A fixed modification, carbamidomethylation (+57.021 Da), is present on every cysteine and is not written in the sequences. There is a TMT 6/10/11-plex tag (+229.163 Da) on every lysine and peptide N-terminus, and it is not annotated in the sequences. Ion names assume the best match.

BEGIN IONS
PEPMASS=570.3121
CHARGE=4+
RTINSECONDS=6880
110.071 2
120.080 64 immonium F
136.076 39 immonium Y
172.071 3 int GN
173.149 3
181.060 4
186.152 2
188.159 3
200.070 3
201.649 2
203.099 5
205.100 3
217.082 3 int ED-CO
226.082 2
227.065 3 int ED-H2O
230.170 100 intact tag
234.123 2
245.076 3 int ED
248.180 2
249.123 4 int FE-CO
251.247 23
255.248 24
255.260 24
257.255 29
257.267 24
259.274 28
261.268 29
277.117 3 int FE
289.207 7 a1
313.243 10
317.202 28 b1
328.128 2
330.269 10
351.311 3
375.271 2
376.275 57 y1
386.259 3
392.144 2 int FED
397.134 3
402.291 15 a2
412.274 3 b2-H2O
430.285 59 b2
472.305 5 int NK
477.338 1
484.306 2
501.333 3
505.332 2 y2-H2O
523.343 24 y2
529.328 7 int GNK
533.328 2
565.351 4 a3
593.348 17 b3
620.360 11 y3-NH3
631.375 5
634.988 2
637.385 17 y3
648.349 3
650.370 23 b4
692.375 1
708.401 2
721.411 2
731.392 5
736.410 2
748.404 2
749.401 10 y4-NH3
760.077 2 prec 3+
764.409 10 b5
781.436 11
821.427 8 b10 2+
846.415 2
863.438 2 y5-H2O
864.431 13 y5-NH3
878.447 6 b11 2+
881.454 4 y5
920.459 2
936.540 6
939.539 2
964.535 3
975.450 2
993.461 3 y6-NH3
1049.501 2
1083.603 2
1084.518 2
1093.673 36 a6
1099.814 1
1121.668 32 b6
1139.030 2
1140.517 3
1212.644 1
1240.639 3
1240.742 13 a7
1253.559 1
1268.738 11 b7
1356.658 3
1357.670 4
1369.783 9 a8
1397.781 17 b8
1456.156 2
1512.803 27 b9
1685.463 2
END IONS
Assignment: SIYGNKFEDENFK
How sure: 99%
PTMs: only the fixed ones; Chemical formula: C96[13C]12H163N20[15N]3O30; Error: -2.5 ppm; Cleavages seen: 12 of 12; Protein: Peptidyl-prolyl cis-trans isomerase (MGAL_10B026660, A0A8B6BIH5); Organism: Mytilus galloprovincialis; Order not shown by the fragments: none

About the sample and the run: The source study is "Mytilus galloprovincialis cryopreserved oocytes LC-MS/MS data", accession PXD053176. The sample derives from Mytilus galloprovincialis. The sample: material: oocytes; multiplexed conditions: seawater control, DMSO 1.5 M, ethylene glycol 1.5 M, each cryoprotectant with flash freezing or monitored slow freezing; fraction: 5. Peptides were produced with trypsin as the protease. Mass spectrometer used: LTQ Orbitrap Elite.